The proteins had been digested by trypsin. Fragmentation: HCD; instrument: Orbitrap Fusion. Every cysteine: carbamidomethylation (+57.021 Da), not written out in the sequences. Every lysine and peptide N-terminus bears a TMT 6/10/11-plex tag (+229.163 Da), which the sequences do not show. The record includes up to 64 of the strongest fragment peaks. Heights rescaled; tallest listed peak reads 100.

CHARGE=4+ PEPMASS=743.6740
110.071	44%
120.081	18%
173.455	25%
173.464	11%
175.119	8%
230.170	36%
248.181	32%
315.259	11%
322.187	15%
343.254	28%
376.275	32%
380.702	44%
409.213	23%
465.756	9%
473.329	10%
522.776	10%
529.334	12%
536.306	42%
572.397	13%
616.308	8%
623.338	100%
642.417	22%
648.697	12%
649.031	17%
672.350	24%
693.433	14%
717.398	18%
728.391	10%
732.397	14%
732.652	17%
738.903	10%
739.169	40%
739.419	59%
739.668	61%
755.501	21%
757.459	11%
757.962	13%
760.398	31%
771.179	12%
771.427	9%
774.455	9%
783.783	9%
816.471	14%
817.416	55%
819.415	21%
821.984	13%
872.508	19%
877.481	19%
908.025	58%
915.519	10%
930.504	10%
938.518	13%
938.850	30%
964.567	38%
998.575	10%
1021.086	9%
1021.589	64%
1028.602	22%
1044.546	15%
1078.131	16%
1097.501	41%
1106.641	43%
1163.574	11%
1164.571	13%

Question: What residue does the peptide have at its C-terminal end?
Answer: Lysine, K.

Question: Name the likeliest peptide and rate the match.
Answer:
* IWILTGDKQETAINIGHSCK (prob. 99%)

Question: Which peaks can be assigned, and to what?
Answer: 376.275 (y1), 536.306 (y2), 623.338 (y3), 760.398 (y4), 380.702 (y4²⁺), 817.416 (y5), 409.213 (y5²⁺), 930.504 (y6), 465.756 (y6²⁺), 1044.546 (y7), 522.776 (y7²⁺), 648.697 (y13³⁺), 343.254 (b1), 529.334 (b2), 642.417 (b3), 755.501 (b4), 1028.602 (b7), 693.433 (b8²⁺), 757.459 (b9²⁺), 821.984 (b10²⁺), 872.508 (b11²⁺), 908.025 (b12²⁺), 964.567 (b13²⁺), 1021.589 (b14²⁺), 1078.131 (b15²⁺), 1106.641 (b16²⁺), 783.783 (b17³⁺), 315.259 (a1), 739.169 (p-H2O⁴⁺), 739.419 (p-NH3⁴⁺), 110.071 (H immonium), 230.170 (tag ion), 649.031 (y13³⁺ iso1), 739.668 (p-NH3⁴⁺ iso1), 757.962 (b9²⁺ iso1)

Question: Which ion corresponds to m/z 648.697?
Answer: m/z 648.697: y13³⁺, the last 13 residues (KQETAINIGHSCK), charge 3+.